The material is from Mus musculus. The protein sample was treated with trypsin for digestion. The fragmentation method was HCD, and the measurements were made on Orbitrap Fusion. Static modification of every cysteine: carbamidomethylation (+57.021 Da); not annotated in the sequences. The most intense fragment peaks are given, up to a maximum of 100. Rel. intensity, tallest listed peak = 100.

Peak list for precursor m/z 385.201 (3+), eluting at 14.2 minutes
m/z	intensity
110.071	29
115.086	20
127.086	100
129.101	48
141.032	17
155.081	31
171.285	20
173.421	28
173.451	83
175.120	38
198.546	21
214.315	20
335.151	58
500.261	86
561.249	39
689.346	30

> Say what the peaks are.
175.120 → y1 +R
335.151 → y2 +C
561.249 → y4 +PE
689.346 → y5 +K
500.261 → y8 2+ +PGR
155.081 → b2 +GP
127.086 → a2

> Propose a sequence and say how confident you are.
GPPGRKPECR
Match probability: 0.99